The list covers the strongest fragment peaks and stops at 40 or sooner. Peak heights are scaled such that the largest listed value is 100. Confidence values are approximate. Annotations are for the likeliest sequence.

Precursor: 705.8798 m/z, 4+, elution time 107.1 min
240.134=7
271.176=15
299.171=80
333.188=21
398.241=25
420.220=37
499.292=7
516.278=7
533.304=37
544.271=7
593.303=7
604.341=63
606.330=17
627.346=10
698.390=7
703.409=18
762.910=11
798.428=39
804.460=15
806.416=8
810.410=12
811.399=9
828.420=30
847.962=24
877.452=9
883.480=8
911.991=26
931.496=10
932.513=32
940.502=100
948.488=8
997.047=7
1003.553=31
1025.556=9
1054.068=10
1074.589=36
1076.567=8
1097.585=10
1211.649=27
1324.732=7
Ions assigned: 271.176 is a3, 299.171 is b3, 333.188 is y3, 398.241 is b4, 420.220 is y4, 499.292 is b5, 516.278 is y5-17, 533.304 is y5, 604.341 is y6, 606.330 is y13(2+), 627.346 is b7, 698.390 is y15(2+), 703.409 is y7, 762.910 is y16(2+), 798.428 is y17(2+), 804.460 is y8, 810.410 is b10-18, 811.399 is b10-17, 828.420 is b10, 847.962 is y18(2+), 883.480 is y19(2+), 911.991 is y20(2+), 931.496 is y21-18(2+), 932.513 is y10, 940.502 is y21(2+), 997.047 is y22(2+), 1003.553 is y11, 1025.556 is y23(2+), 1054.068 is y24(2+), 1074.589 is y12, 1097.585 is y25(2+), 1211.649 is y13, 1324.732 is y14
Sequences that fit:
1. NALVTGASGGIGGAVAEALHAAGATVALSGTR (99%)
Modifications: none
Elemental formula: C119H202N38O41
Calculated mass: 2819.4890 Da
Precursor error: +0.4 ppm
Source protein: 3-oxoacyl-[acyl-carrier-protein] reductase (Pden_1769, A1B2X2)

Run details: organism=Paracoccus denitrificans SD1. Conditions of this sample: material: cells. Enzyme used for proteolysis: trypsin. Spectra were acquired by HCD fragmentation; the instrument was Orbitrap Exploris 480.